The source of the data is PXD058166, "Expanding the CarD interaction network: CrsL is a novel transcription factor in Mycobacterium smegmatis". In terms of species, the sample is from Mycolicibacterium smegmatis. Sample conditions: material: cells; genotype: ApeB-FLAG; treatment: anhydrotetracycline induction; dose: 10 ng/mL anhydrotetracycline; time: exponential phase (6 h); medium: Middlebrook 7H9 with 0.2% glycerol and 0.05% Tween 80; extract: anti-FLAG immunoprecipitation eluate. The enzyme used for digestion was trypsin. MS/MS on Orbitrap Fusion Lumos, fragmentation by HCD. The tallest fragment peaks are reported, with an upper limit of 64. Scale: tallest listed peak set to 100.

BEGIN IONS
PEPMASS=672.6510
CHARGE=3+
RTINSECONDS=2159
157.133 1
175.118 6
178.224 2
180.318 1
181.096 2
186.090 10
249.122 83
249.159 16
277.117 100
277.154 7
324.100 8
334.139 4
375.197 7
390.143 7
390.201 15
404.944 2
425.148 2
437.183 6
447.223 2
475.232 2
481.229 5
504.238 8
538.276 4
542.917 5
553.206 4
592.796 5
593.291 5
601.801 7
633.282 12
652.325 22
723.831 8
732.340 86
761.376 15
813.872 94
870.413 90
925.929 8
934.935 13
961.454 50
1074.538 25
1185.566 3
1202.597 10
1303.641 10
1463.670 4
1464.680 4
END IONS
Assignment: FELYC[Carbamidomethyl]TQIAEKEEAER
Est. probability: 0.99
Other candidates: n/a
Chemical formula: C87H134N22O31S | Theoretical neutral mass: 2014.9306 Da | Explained intensity: 96% | Bonds covered: 13 of 15 | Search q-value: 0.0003 | Protein match: Fatty acid synthase (MSMEI_4637, I7GCU8) | Position in protein: 258-273 | Organism: Mycolicibacterium smegmatis | Stretches of unproven order: A9-E10, A14-E15
Peaks accounted for: y1 (175.118), a2 (249.122), internal LY-CO (249.159), b2 (277.117), internal LY (277.154), internal YC[Carbamidomethyl] (324.100), y3 (375.197), internal C[Carbamidomethyl]TQ (390.143), b3 (390.201), internal YC[Carbamidomethyl]T (425.148), internal LYC[Carbamidomethyl] (437.183), y8^2+ (481.229), y4 (504.238), y13^3+ (542.917), internal YC[Carbamidomethyl]TQ (553.206), y10-H2O^2+ (592.796), y10-NH3^2+ (593.291), y10^2+ (601.801), y5 (633.282), y11^2+ (652.325), y12-NH3^2+ (723.831), y12^2+ (732.340), y6 (761.376), y13^2+ (813.872), y14^2+ (870.413), y15-H2O^2+ (925.929), y15^2+ (934.935), y8 (961.454), y9 (1074.538), y10-NH3 (1185.566), y10 (1202.597), y11 (1303.641), y12 (1463.670), y12 isotope (1464.680)